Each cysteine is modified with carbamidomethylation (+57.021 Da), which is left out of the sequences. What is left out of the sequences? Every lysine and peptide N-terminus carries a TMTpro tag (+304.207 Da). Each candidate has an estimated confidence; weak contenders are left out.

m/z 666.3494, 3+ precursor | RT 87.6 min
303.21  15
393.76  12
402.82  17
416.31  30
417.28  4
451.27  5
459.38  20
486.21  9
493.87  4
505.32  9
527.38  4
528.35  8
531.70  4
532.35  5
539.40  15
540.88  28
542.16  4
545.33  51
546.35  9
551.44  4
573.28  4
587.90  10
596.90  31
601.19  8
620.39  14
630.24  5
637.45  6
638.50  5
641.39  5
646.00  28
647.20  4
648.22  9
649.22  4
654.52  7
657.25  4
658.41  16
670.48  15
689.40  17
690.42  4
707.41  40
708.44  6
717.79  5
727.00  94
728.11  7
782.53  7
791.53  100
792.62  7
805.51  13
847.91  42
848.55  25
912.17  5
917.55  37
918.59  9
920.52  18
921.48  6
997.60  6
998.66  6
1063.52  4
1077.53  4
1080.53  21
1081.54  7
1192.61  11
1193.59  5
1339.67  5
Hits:
#1 TVDSPICDFLELQR - very strong, 99%
Modified residues: only the fixed ones
Chemical formula: C81[13C]7H142N20[15N]2O28S
Theoretical neutral mass: 1996.0260 Da
Intensity explained: 82%
Backbone bonds with an ion: 12 of 13
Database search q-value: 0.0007
From protein: Cell cycle and apoptosis regulator protein 2 (CCAR2, Q8N163)
Residues: 232-245
Protein's organism: Homo sapiens
Neutral mass: 1996.026 Da
Termini: one end was not made by the enzyme
Residues the ladder does not order: T1-V2
Annotated peaks: y2 (303.21) | b5++ (402.82) | y3 (416.31) | y3 isotope (417.28) | b6++ (459.38) | b2 (505.32) | y4-H2O (527.38) | y4-NH3 (528.35) | b7++ (539.40) | y8++ (540.88) | y4 (545.33) | y4 isotope (546.35) | b8-H2O++ (587.90) | b8++ (596.90) | b3 (620.39) | y5-NH3 (641.39) | y10++ (646.00) | y5 (658.41) | b9++ (670.48) | y11++ or b4-H2O (689.40) | b4 (707.41) | b4 isotope (708.44) | b10++ (727.00) | b11-H2O++ (782.53) | b11++ (791.53) | y6 (805.51) | b12++ (847.91) | b13++ (912.17) | b6 (917.55) | b6 isotope (918.59) | y7 (920.52) | y7 isotope (921.48) | y8-NH3 (1063.52) | b7 (1077.53) | y8 (1080.53) | y8 isotope (1081.54) | b8 (1192.61) | b9 (1339.67)

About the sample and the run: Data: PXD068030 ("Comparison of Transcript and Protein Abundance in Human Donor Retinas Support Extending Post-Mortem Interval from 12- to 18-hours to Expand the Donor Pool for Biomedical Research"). Origin (species): Homo sapiens. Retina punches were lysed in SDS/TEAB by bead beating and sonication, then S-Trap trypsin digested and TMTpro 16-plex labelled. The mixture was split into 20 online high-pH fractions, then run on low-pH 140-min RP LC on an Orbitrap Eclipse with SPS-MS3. Recorded for this sample: material: retina (macular punch inferior to fovea); mixed in multiplex: post-mortem interval 12 h and 18 h, 7 donors; fraction: high pH fraction 24% acetonitrile. Digestion enzyme: trypsin. Fragment spectra were generated by CID and measured on Orbitrap Eclipse. Fragments were measured at unit resolution, so match them within 0.5 m/z.